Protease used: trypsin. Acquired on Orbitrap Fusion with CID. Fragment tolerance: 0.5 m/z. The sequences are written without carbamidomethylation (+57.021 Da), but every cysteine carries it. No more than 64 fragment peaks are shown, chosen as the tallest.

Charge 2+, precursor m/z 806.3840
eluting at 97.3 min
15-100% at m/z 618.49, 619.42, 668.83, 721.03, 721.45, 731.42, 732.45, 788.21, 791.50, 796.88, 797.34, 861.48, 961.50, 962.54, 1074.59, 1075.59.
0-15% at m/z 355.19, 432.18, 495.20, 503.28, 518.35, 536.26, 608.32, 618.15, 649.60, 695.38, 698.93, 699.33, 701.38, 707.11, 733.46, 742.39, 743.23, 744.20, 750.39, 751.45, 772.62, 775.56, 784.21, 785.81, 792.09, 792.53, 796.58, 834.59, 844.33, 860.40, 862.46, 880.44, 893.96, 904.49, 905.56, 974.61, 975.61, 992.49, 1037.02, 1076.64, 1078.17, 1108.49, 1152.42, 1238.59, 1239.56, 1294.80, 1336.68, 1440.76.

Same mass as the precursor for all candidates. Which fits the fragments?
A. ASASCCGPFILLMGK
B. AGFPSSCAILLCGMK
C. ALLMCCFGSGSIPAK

Answer: B
The counts of b and y ions that match are 2 for A, 11 for B and 1 for C.

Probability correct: 0.98
Fragment annotation: 495.20 = y4+, 608.32 = y5+ +L, 721.45 = y6+ +L, 834.59 = y7+ +I, 905.56 = y8+ +A, 1336.68 = y12+, 668.83 = y12++, 742.39 = y13++ +F, 355.19 = b4-H2O+, 432.18 = a5+, 750.39 = a8+, 797.34 = p-H2O++